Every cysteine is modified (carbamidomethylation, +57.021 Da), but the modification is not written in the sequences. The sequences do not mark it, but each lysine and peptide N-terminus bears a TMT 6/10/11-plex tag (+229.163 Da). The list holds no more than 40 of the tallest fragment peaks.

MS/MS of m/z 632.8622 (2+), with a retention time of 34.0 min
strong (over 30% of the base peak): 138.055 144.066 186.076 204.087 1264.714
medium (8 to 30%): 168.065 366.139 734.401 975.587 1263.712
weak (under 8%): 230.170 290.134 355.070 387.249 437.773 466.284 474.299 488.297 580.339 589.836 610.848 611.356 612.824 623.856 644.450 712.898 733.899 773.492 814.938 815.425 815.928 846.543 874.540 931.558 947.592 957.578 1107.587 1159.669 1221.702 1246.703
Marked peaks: cleaved tag 230.170 | y(3) 290.134 | b(4)++ 437.773 | b(5)++ 488.297 | b(7)++ 580.339 | prec-H2O++ 623.856 | b(2) 644.450 | b(3) 773.492 | a(4) 846.543 | b(4) 874.540 | a(5) 947.592 | b(5)-H2O 957.578 | b(5) 975.587 | b(7) 1159.669 | prec 1264.714
Rank 1: GKETTPSS - favoured
Observed mass: 1263.710 Da

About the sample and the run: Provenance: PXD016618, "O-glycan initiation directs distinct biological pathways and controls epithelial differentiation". This sample is of Homo sapiens origin. Conditions of this sample: run type: fraction series; strain: HaCaT; material: keratinocyte cell line; extract: Jacalin lectin enriched desialylated O-glycopeptides; method: TMT10plex, Orbitrap Fusion, HCD/ETD; mixed conditions: wild type, GALNT1 knockout, GALNT2 knockout, GALNT3 knockout (three clones each); fraction: high pH fraction 3. The peptides come from proteins digested with trypsin.